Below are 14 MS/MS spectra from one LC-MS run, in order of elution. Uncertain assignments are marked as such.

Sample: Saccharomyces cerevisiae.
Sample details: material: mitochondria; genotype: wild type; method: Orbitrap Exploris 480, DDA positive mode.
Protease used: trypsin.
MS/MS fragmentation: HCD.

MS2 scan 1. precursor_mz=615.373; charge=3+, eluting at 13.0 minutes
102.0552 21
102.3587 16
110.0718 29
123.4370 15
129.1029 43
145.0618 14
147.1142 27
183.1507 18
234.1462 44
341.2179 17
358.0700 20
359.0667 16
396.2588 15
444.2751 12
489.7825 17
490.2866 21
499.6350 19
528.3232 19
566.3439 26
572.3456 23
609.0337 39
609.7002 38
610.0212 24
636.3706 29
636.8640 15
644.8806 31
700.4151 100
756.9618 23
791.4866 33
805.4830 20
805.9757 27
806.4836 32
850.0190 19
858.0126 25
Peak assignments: [(700.4151, "b12++"), (234.1462, "y2"), (129.1029, "y1-H2O"), (609.0337, "precursor-H2O+++"), (636.3706, "b11++"), (147.1142, "y1"), (102.0552, "Imm-E"), (490.2866, "b8++ M+1"), (805.4830, "b14++"), (489.7825, "b8++"), (444.2751, "y4")]
Top hit: TREPLQPRPPVKPLSK via the M+1 peak [80%]

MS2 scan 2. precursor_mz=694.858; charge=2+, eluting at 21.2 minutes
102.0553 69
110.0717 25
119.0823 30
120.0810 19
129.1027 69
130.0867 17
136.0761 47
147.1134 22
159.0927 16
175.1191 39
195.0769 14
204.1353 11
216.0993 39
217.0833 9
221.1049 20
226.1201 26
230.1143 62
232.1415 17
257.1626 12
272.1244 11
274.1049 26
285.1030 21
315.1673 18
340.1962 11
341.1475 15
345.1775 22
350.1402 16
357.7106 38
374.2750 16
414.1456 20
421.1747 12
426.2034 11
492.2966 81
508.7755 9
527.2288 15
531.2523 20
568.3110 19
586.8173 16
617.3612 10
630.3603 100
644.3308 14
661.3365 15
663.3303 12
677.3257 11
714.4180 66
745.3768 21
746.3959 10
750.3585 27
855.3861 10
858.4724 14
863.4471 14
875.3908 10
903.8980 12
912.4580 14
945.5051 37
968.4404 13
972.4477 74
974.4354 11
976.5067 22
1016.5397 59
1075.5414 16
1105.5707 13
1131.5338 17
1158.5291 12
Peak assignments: [(630.3603, "y5"), (102.0553, "Imm-E"), (1016.5397, "y9"), (175.1191, "y1"), (945.5051, "y8"), (274.1049, "b3"), (315.1673, "int(GVAS)"), (586.8173, "y11++"), (644.3308, "b7"), (858.4724, "y7"), (272.1244, "int(N(deam)GV)"), (426.2034, "b5-H2O"), (508.7755, "y9++"), (217.0833, "b2")]
Top hit: TN(deam)GVASLDPTKER [99%]
Source protein: Protein PET117, mitochondrial (PET117, Q02771)

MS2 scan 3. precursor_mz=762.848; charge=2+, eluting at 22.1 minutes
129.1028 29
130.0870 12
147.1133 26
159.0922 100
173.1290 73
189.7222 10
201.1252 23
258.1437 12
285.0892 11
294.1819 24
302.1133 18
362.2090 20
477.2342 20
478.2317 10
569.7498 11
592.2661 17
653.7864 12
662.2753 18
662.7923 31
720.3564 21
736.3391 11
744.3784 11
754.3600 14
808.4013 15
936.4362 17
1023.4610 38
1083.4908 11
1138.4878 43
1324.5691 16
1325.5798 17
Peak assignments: [(159.0922, "Imm-W"), (173.1290, "a2"), (1138.4878, "y10"), (1023.4610, "y9"), (662.7923, "y11++"), (129.1028, "y1-H2O"), (147.1133, "y1"), (201.1252, "b2"), (720.3564, "y6"), (477.2342, "y4"), (362.2090, "y3"), (302.1133, "int(WD)"), (936.4362, "y8"), (592.2661, "y5"), (1325.5798, "y11 M+1"), (1324.5691, "y11"), (258.1437, "y2-NH3"), (653.7864, "y11-H2O++"), (130.0870, "y1-NH3"), (569.7498, "y10++")]
Top hit: SLWDSSEKDN(deam)SQK [98%]
Source protein: Succinate dehydrogenase [ubiquinone] cytochrome b small subunit, mitochondrial (SDH4, P37298)

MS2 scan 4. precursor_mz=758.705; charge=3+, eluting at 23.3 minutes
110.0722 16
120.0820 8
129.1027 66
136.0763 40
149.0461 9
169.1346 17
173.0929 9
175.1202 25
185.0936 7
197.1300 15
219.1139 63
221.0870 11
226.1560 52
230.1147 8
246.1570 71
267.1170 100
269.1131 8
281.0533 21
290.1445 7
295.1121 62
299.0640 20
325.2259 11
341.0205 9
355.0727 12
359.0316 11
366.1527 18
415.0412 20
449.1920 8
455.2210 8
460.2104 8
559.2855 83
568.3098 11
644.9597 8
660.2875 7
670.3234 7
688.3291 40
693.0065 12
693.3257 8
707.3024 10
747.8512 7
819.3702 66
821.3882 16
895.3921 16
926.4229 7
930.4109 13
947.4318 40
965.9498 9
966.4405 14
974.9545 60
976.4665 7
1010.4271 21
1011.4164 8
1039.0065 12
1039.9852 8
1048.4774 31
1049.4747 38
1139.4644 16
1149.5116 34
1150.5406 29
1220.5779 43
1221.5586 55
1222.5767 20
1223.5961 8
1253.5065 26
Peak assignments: [(974.9545, "y17++"), (1253.5065, "y11"), (175.1202, "y1"), (1010.4271, "y9"), (169.1346, "a2"), (895.3921, "y8"), (1139.4644, "y10"), (197.1300, "b2"), (966.4405, "y17-NH3++"), (693.0065, "y18+++"), (1039.0065, "y18++"), (325.2259, "b3"), (707.3024, "y6"), (965.9498, "y17-H2O++"), (926.4229, "y16++"), (290.1445, "y2"), (747.8512, "y13++")]
Top hit: VPKPLEDLKNEDSTSNSEDR via the M+1 peak [99%]
Source protein: Protein required for maturation and assembly of cytochrome oxidase subunit II (RMD9, A6ZU74)

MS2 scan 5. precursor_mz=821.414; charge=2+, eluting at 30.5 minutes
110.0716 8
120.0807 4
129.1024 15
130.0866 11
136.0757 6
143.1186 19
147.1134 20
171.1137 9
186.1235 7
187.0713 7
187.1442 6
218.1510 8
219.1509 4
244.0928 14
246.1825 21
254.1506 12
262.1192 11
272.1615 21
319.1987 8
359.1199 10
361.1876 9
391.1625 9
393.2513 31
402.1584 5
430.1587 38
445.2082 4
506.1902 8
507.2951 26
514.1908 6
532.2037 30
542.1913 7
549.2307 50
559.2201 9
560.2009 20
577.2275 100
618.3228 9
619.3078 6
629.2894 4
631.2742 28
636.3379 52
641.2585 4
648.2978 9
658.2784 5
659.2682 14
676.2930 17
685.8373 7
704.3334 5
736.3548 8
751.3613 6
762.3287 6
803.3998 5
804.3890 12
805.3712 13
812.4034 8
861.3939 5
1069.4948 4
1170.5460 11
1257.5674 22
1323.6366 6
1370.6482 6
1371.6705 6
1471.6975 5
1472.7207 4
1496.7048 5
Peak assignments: [(1257.5674, "y11"), (272.1615, "b3"), (147.1134, "y1"), (143.1186, "a2"), (129.1024, "y1-H2O"), (254.1506, "b3-H2O"), (130.0866, "y1-NH3"), (1170.5460, "y10"), (171.1137, "b2"), (736.3548, "y13++"), (110.0716, "Imm-H"), (812.4034, "precursor-H2O++"), (319.1987, "y3"), (218.1510, "y2"), (685.8373, "y12++"), (136.0757, "Imm-Y"), (1370.6482, "y12"), (762.3287, "y6"), (1323.6366, "b12"), (861.3939, "y7"), (1471.6975, "y13"), (629.2894, "y11++"), (1069.4948, "y9")]
Top hit: GITISTAHVEYETAK with a sodium ion in place of a proton (+21.982 Da); the site is not settled [90%]
Source protein: Elongation factor Tu, mitochondrial (TUF1, P02992)

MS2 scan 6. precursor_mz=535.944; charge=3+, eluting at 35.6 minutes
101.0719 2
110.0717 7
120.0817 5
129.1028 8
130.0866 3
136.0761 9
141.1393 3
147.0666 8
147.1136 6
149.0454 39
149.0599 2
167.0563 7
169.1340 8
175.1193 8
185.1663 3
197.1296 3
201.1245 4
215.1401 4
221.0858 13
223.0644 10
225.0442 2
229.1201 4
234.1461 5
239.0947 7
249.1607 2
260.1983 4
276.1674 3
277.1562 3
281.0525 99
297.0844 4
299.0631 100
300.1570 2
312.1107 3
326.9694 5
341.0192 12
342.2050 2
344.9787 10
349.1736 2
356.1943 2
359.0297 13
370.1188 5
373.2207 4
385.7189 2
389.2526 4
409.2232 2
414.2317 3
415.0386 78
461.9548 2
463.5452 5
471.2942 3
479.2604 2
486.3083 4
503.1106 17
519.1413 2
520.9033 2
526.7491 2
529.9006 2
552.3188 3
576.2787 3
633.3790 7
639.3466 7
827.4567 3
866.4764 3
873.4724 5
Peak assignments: [(175.1193, "y1"), (633.3790, "y5"), (110.0717, "Imm-H"), (120.0817, "Imm-F"), (486.3083, "y4"), (373.2207, "y3"), (827.4567, "y7"), (414.2317, "y7++"), (276.1674, "y2"), (385.7189, "y6++"), (356.1943, "y3-NH3")]
Top hit: FSGGTSLEGHFLPTR [80%]

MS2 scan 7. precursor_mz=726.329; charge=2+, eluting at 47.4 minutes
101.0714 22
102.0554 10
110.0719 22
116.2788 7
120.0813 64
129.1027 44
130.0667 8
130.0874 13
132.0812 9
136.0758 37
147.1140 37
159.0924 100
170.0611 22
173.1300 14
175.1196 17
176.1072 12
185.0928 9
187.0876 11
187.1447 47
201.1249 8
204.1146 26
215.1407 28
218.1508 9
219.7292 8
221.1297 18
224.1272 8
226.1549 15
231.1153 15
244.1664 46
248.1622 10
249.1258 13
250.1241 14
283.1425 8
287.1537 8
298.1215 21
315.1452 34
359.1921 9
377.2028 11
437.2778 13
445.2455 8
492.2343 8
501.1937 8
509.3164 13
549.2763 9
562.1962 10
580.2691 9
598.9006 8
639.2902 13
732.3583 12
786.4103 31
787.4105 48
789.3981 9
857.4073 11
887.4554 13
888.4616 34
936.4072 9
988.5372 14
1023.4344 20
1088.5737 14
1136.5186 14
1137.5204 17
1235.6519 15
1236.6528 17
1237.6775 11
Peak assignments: [(159.0924, "Imm-W"), (244.1664, "y2"), (129.1027, "y1-H2O"), (147.1140, "y1"), (315.1452, "b2"), (101.0714, "Imm-Q"), (298.1215, "b2-NH3"), (1023.4344, "y9"), (1137.5204, "y10 M+1"), (226.1549, "y2-H2O"), (1136.5186, "y10"), (130.0874, "y1-NH3"), (936.4072, "y8"), (359.1921, "y3"), (287.1537, "a2")]
Top hit: WQISMMNNSDPK via the M+1 peak [99%]
Source protein: Mitochondrial carrier protein MTM1 (MTM1, P53320)

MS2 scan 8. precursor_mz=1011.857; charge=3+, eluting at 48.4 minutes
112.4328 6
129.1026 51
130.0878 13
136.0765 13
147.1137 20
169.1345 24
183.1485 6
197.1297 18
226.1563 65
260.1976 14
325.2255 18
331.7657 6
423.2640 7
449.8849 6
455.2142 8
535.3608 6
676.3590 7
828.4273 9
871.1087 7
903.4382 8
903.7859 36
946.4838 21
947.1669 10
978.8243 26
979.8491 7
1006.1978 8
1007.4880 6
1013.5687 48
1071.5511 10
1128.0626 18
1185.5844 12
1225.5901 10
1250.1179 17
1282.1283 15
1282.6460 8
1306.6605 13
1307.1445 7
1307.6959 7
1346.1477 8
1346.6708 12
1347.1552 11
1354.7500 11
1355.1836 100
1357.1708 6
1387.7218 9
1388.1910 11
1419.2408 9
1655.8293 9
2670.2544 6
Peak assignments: [(1355.1836, "y23++"), (129.1026, "y1-H2O"), (903.7859, "y23+++"), (978.8243, "y25+++"), (169.1345, "a2"), (946.4838, "y24+++"), (147.1137, "y1"), (325.2255, "b3"), (197.1297, "b2"), (1128.0626, "y19++"), (1250.1179, "y21++"), (260.1976, "y2"), (1306.6605, "y22++"), (136.0765, "Imm-Y"), (130.0878, "y1-NH3"), (1346.6708, "y23-NH3++"), (1185.5844, "y20++"), (1655.8293, "y14"), (1419.2408, "y24++"), (828.4273, "y14++"), (1006.1978, "precursor-NH3+++"), (455.2142, "int(PLED)"), (1346.1477, "y23-H2O++"), (423.2640, "y3"), (1007.4880, "y17++"), (535.3608, "b5")]
Top hit: VPKPLEDLKNEDSTSN(deam)SEDRIELYLK [80%]; alternatively VPKPLEDLKN(deam)EDSTSNSEDRIELYLK [5%]
Source protein: Protein required for maturation and assembly of cytochrome oxidase subunit II (RMD9, A6ZU74)

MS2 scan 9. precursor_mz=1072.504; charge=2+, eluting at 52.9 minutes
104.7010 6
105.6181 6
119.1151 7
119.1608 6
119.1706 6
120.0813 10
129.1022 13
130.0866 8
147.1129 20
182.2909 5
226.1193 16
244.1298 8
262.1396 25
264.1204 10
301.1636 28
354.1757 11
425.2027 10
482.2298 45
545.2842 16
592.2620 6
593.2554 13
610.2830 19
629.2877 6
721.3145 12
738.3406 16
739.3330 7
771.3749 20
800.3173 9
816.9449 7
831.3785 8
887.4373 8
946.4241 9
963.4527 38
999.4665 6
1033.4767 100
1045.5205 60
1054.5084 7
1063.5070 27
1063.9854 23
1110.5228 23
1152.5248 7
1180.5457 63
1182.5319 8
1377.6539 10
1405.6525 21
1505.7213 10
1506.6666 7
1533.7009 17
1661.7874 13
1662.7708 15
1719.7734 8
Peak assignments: [(1033.4767, "b9"), (1180.5457, "b10"), (482.2298, "y4"), (963.4527, "y8"), (301.1636, "b3"), (262.1396, "y2"), (1110.5228, "y9"), (1405.6525, "b12"), (147.1129, "y1"), (771.3749, "b7"), (610.2830, "y5"), (1533.7009, "b13"), (545.2842, "b5"), (738.3406, "y6"), (226.1193, "int(PQ)"), (593.2554, "y5-NH3"), (129.1022, "y1-H2O"), (1661.7874, "b14"), (721.3145, "y6-NH3"), (354.1757, "int(PQQ)"), (1377.6539, "a12"), (120.0813, "Imm-F"), (1505.7213, "a13"), (425.2027, "y3"), (946.4241, "y8-NH3"), (130.0866, "y1-NH3"), (244.1298, "y2-H2O"), (831.3785, "b14++")]
Top hit: SGRPFPEFDFPQQQGYDK via the M+1 peak [99%]
Source protein: Protein MSS51, mitochondrial (MSS51, P32335)

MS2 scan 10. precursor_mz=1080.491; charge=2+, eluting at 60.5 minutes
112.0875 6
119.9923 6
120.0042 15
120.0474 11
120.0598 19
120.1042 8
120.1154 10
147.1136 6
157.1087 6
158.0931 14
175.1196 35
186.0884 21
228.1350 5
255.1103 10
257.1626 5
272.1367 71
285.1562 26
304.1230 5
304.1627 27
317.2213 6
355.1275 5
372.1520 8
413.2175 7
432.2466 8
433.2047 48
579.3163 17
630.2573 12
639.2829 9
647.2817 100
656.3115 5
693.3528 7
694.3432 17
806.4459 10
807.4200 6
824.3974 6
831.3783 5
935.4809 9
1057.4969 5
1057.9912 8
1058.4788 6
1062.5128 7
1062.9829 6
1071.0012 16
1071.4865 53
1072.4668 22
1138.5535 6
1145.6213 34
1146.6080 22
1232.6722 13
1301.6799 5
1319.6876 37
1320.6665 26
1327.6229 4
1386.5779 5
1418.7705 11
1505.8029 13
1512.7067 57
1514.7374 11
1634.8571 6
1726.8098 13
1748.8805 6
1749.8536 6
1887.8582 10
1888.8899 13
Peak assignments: [(647.2817, "b5"), (272.1367, "b2"), (1512.7067, "y12"), (1071.4865, "precursor-NH3++"), (433.2047, "y3"), (175.1196, "y1"), (304.1627, "y2"), (158.0931, "y1-NH3"), (630.2573, "b5-NH3"), (1887.8582, "y15"), (255.1103, "b2-NH3"), (157.1087, "y1-H2O"), (112.0875, "Imm-R-NH3"), (1138.5535, "y9"), (228.1350, "int(NL)")]
Top hit: RDPYDWSTYSNLIDEER via the M+1 peak [90%]
Source protein: Mitochondrial transcription factor 1 (MTF1, P14908)

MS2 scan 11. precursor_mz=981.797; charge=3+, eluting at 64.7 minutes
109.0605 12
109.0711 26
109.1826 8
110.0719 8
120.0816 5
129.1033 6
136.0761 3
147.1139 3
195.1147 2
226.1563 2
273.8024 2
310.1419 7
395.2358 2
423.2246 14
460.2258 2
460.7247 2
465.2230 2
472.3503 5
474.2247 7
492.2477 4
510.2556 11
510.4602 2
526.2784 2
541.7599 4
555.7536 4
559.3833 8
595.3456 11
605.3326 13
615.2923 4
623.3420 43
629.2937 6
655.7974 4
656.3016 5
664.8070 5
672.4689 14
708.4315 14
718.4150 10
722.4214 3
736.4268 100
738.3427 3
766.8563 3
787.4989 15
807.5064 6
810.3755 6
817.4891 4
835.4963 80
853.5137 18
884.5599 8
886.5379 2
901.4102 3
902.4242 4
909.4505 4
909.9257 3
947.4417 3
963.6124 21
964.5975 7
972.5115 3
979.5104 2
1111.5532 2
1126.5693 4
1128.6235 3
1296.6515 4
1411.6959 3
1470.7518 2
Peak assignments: [(110.0719, "Imm-H"), (474.2247, "b9++"), (629.2937, "b11++"), (129.1033, "y1-H2O"), (810.3755, "b8"), (120.0816, "Imm-F"), (664.8070, "b12++"), (656.3016, "b7-NH3"), (492.2477, "y4-NH3"), (1296.6515, "y12"), (555.7536, "b10++"), (1126.5693, "y10"), (655.7974, "b12-H2O++"), (147.1139, "y1"), (738.3427, "b13++"), (947.4417, "b9"), (136.0761, "Imm-Y"), (1411.6959, "y13"), (766.8563, "b14++"), (979.5104, "y9"), (226.1563, "b2"), (395.2358, "y3"), (465.2230, "b9-H2O++")]
Top hit: KPGSTSDHHYFAFGN(deam)GLFGELGNNTFK [85%]
Source protein: Protein FMP25, mitochondrial (FMP25, Q08023)

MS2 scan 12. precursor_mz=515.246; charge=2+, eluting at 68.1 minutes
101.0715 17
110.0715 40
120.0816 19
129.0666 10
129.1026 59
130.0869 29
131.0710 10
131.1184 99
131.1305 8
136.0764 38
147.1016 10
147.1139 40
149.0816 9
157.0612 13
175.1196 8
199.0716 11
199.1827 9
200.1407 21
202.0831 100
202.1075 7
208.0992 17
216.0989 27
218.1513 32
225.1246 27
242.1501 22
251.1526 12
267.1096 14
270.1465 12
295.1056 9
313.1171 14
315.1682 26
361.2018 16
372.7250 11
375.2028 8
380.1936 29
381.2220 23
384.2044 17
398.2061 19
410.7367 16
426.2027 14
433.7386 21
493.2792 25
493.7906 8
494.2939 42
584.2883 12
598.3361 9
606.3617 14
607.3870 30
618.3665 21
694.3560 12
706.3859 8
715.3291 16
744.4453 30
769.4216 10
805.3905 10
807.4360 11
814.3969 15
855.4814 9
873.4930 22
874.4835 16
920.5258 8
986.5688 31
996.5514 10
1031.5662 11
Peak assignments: [(216.0989, "b2"), (315.1682, "b3"), (120.0816, "Imm-F"), (715.3291, "y5"), (814.3969, "y6"), (584.2883, "y4"), (199.0716, "b2-NH3"), (175.1196, "y1")]
Top hit: TNVMDFFR [65%]

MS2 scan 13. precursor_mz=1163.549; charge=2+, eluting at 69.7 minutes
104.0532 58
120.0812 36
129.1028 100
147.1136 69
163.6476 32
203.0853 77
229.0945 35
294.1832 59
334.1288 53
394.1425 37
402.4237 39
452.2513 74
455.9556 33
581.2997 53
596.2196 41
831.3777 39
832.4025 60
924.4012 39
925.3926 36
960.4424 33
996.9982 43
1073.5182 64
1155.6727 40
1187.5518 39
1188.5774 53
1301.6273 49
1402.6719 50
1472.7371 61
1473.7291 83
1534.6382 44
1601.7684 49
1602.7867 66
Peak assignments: [(129.1028, "y1-H2O"), (1473.7291, "y13 M+1"), (203.0853, "b2"), (452.2513, "y4"), (147.1136, "y1"), (1073.5182, "y9"), (1472.7371, "y13"), (294.1832, "y2"), (104.0532, "Imm-M"), (334.1288, "b3"), (581.2997, "y5"), (1601.7684, "y14"), (596.2196, "b5"), (1187.5518, "y10"), (831.3777, "y7"), (924.4012, "b8"), (394.1425, "int(MFD)"), (120.0812, "Imm-F"), (960.4424, "y8")]
Top hit: MAMFDKEATINLESYESAFK via the M+1 peak [99%]
Source protein: Probable electron transfer flavoprotein-ubiquinone oxidoreductase, mitochondrial (CIR2, Q08822)

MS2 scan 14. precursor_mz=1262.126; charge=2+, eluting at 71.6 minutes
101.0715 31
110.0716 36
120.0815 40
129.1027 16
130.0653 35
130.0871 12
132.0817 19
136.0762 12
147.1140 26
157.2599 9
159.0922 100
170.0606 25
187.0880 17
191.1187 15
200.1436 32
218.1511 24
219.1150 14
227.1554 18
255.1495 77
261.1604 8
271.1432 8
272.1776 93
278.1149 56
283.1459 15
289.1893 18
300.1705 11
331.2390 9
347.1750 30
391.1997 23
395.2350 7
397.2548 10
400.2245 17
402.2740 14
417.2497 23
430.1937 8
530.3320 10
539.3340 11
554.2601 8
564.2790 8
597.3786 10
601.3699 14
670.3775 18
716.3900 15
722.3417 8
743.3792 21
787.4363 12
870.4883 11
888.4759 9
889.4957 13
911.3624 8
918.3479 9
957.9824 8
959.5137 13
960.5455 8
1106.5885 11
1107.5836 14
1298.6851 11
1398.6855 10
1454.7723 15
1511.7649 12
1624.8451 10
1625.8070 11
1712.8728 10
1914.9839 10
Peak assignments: [(278.1149, "b2"), (120.0815, "Imm-F"), (110.0716, "Imm-H"), (147.1140, "y1"), (218.1511, "y2"), (391.1997, "b3"), (670.3775, "y6"), (129.1027, "y1-H2O"), (402.2740, "y4"), (136.0762, "Imm-Y"), (130.0871, "y1-NH3"), (1511.7649, "y15"), (539.3340, "y5"), (1625.8070, "y17"), (870.4883, "y8"), (331.2390, "y3"), (957.9824, "y20++")]
Top hit: YNIFATTSGGGPTGQ(deam)AESIMHAIAK [50%]; alternatively YNIFATTSGGGPTGQAESIMHAIAK via the M+1 peak [40%]
Source protein: Small ribosomal subunit protein uS9m (MRPS9, P38120)